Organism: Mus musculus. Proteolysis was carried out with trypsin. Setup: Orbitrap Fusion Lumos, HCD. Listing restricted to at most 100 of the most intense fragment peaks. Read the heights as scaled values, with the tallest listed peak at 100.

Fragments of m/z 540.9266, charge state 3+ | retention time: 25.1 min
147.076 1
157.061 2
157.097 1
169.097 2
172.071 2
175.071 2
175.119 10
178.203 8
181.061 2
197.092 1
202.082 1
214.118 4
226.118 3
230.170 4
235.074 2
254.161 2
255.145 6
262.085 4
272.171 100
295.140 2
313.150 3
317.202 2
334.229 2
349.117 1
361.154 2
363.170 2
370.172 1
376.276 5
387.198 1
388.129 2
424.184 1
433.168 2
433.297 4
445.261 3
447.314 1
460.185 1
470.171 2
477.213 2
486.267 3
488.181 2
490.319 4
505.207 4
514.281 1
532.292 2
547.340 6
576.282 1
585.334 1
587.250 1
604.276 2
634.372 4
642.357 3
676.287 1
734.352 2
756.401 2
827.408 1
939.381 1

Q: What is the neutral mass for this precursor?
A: The calculation (m/z − 1.00728) × 3 returns 1619.758 Da.

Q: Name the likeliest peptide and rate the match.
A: VNM(+15.99)SGVSSSNGVVDPR
Estimated confidence: almost certain, 99%
Alternatives: nothing close

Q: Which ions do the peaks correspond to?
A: 147.076 [SS-CO internal]; 157.061 [SS-H2O internal]; 157.097 [GV internal]; 172.071 [NG internal]; 175.071 [SS internal]; 175.119 [y1]; 197.092 [b2-NH3]; 202.082 [SN internal]; 214.118 [b2]; 235.074 [M(+15.99)S internal]; 254.161 [y2-H2O]; 255.145 [y2-NH3]; 262.085 [NM(+15.99) internal]; 272.171 [y2]; 349.117 [NM(+15.99)S internal]; 361.154 [b3]; 370.172 [y3-NH3]; 387.198 [y3]; 477.213 [a5]; 486.267 [y4]; 488.181 [b5-NH3]; 505.207 [b5]; 576.282 [a6]; 585.334 [y5]; 587.250 [b6-NH3]; 604.276 [b6]; 642.357 [y6]; 756.401 [y7]